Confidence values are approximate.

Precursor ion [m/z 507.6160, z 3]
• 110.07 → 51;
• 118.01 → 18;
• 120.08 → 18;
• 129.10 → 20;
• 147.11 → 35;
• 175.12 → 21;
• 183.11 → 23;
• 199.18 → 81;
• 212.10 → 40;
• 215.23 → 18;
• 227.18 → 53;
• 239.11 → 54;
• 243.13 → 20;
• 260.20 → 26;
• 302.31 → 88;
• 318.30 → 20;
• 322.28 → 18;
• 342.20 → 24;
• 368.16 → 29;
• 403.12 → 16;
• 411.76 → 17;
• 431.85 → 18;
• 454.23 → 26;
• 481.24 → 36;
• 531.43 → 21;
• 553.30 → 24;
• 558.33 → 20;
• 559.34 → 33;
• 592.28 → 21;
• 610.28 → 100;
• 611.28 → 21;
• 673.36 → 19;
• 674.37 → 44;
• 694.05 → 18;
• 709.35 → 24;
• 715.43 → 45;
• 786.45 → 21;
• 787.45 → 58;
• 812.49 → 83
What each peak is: y(1)+ +K = 147.11, y(2)+ +I = 260.20, y(6)+ = 715.43, y(7)+ +P = 812.49, b(2)+ +HT = 239.11, b(3)+ +E = 368.16, b(4)+ +L = 481.24, b(5)+ +E = 610.28, b(6)+ +V = 709.35, y(1)-H2O+ = 129.10, b(5)-H2O+ = 592.28, internal-LEV = 342.20, internal-PNLE = 454.23, internal-PNLEV = 553.30, Imm-H = 110.07
Peptide matches:
  HTELEVPNLEVIK | high, 99%
Modified residues: none; Calculated monoisotopic mass: 1519.8246 Da; Share of listed intensity explained: 45%; Source protein: Plectin/eS10 N-terminal domain-containing protein (G6F51_001608, A0A9P7CAX5); Species: Rhizopus oryzae; Measured neutral mass: 1519.826 Da; Stretches of unproven order: H1-T2, N8-V11

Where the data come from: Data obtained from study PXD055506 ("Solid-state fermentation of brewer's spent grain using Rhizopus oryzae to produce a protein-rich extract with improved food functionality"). The study's record names Hordeum vulgare and Rhizopus arrhizus. Brewer's spent grain, a brewing side stream, was fermented in solid state with the edible fungus Rhizopus oryzae to make a protein-rich extract for food use. Proteomics characterised the protein composition of raw and fermented spent grain and of protein extracts made from fermented and non-fermented grain, including different fermentation times. The proteins were cleaved with trypsin. Run on Q Exactive HF, fragmented with HCD.